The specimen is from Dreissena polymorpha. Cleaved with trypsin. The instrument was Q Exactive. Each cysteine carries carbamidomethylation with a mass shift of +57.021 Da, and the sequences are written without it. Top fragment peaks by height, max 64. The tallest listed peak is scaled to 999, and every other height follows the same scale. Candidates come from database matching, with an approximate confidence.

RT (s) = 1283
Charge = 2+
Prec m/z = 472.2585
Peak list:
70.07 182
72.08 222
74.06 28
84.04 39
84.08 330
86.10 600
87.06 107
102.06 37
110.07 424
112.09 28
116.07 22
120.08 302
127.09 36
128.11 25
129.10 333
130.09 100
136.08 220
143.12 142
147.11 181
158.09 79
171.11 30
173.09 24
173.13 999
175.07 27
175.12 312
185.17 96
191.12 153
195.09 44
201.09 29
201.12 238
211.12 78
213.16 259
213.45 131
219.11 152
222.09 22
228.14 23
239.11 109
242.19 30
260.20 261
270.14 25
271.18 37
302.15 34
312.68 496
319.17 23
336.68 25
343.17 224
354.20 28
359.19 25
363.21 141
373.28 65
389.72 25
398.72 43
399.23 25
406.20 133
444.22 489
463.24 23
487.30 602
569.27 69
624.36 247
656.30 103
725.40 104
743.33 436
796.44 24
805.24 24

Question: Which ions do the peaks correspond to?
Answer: y1 +R = 175.12, y5 = 487.30, y6 +H = 624.36, y6^2+ = 312.68, y7 +T = 725.40, y7^2+ = 363.21, y8 +A = 796.44, y8^2+ = 398.72, b2 +FA = 219.11, y1-17 = 158.09, y7-18^2+ = 354.20, y8-18^2+ = 389.72, b3-18 = 302.15, a2 = 191.12, immonium T = 74.06, immonium L/I = 86.10, immonium H = 110.07, immonium R-17 = 112.09, immonium F = 120.08

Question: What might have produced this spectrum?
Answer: FATHGAALR (0.95)
Likely co-fragmented peptide: SLSSYSGSR/2 at m/z 472.23, with b2 = 201.12, y3 = 319.17, y4 = 406.20, y5 = 569.27, y6 = 656.30, y7 = 743.33